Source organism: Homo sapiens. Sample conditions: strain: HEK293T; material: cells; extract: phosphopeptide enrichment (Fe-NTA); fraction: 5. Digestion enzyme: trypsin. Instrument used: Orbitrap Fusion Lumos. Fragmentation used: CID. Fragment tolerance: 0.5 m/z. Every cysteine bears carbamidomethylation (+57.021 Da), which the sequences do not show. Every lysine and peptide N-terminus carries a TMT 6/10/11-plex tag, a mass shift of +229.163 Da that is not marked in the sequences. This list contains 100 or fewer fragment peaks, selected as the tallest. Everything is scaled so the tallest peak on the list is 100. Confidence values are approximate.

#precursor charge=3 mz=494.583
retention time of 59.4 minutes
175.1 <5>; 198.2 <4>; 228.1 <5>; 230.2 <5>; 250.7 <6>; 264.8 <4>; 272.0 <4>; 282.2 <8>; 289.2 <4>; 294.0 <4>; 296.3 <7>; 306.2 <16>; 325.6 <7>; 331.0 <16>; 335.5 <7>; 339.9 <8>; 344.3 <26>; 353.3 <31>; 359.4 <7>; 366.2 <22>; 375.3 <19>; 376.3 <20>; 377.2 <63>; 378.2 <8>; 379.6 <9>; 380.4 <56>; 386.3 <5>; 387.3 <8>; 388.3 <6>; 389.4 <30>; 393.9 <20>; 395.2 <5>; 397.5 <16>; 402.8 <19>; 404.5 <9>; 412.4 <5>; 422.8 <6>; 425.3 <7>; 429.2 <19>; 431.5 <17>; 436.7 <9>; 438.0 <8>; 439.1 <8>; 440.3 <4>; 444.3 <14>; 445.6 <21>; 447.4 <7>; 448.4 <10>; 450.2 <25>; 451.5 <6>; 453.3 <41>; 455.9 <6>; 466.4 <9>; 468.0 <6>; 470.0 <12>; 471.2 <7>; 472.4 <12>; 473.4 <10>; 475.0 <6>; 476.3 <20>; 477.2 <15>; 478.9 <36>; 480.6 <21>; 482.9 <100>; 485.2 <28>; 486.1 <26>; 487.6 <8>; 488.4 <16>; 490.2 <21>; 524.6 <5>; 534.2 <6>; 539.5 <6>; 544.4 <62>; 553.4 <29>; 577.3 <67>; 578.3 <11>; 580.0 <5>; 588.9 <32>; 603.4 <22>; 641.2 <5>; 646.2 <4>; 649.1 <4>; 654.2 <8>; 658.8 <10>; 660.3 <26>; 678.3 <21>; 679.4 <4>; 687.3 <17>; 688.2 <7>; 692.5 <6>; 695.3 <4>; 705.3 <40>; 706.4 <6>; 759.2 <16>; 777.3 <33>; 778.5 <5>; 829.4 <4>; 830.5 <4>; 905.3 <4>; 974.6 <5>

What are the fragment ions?
y1 +R at 175.1, y2 +M at 306.2, y3 +A at 377.2, y4 +L at 490.2, y5 +S at 577.3, y6 +Q at 705.3, y6++ at 353.3, y7++ +V at 402.8, b4 at 678.3, b5 +V at 777.3, b5++ at 389.4, b6 +Q at 905.3, b6++ at 453.3, b8++ +SL at 553.4, b9++ +A at 588.9, b10++ +M at 654.2, y6-H2O++ at 344.3, y7-H2O++ at 393.9, b4-H2O at 660.3, b5-H2O++ at 380.4, b6-H2O++ at 444.3, b8-H2O++ at 544.4, y3 isotope at 378.2, y5 isotope at 578.3, y6 isotope at 706.4, b5 isotope at 778.5

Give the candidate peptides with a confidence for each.
S[Phospho]PPSVQSLAMR (0.98)

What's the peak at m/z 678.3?
The ion observed at m/z 678.3 is b4. It represents the first 4 residues (SPPS), charge 1+.

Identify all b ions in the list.
b4, b5, b6, b8, b9 and b10.